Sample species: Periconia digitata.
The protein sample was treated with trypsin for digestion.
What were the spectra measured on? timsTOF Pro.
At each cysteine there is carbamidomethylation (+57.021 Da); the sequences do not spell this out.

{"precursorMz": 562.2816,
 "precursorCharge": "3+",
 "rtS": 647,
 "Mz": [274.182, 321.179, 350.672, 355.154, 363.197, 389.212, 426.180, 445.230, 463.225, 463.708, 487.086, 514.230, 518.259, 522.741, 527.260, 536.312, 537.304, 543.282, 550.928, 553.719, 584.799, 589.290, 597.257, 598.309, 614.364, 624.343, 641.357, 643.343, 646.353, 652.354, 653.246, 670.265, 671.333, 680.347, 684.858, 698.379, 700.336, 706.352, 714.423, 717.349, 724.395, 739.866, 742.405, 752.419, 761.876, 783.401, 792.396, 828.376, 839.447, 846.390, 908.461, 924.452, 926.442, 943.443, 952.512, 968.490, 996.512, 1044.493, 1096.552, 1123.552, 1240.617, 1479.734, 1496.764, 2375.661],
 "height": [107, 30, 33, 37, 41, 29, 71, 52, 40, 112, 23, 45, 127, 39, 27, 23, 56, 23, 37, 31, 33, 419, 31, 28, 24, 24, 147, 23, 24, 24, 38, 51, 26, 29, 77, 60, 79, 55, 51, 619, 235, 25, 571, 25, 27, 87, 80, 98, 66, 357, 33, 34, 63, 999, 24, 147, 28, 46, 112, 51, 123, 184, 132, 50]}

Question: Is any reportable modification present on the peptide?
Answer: No modifications to list.

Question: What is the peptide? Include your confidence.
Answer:
- TSQKPVTPEQAEDVR (0.99)

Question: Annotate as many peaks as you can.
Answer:
274.182,y2
389.212,y3
518.259,y4
589.290,y5
717.349,y6
846.390,y7
943.443,y8
1044.493,y9
522.741,y9++
1240.617,y11
684.858,y12++
1496.764,y13
792.396,y14++
445.230,b4
641.357,b6
321.179,b6++
742.405,b7
839.447,b8
968.490,b9
1096.552,b10
706.352,b13++
700.336,y6-NH3
350.672,y6-NH3++
828.376,y7-H2O
463.225,y8-H2O++
463.708,y8-NH3++
514.230,y9-NH3++
1479.734,y13-NH3
739.866,y13-H2O++
783.401,y14-H2O++
624.343,b6-NH3
724.395,b7-H2O
363.197,b7-NH3++
670.265,internal PEQAED

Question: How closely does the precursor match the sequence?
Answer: The m/z should be 562.2882 in theory, so the error is -11.7 ppm.